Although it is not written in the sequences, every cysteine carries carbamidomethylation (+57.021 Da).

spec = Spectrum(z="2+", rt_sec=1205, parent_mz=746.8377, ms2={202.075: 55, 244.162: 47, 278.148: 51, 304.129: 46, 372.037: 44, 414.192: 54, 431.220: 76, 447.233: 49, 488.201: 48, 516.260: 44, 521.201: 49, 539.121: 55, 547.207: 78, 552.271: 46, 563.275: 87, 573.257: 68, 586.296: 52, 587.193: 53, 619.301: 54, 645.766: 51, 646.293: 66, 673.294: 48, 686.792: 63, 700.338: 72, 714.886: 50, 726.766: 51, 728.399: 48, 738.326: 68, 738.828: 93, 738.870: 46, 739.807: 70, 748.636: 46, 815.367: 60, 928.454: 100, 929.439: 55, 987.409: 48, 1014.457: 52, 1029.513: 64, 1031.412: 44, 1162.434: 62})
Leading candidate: SNFDTIDHGEVMK
Confidence: near certain, 99%
Molecular formula: C63H97N17O23S
Calculated monoisotopic mass: 1491.6664 Da
Intensity explained: 34%
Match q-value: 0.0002
Order not shown by the fragments: S1-N2, F3-D4, E10-V11, M12-K13
Peak identities: y8 (928.454), prec-NH3++ isotope (738.828), y5 (563.275), b5-H2O (547.207), y6 (700.338), prec-NH3++ (738.326), y11++ (646.293), y9 (1029.513), y7 (815.367), y2 (278.148), b9 (987.409)

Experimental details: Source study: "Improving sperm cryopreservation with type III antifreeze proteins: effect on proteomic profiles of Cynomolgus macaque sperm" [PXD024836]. Cleavage enzyme: trypsin. The instrument was timsTOF Pro.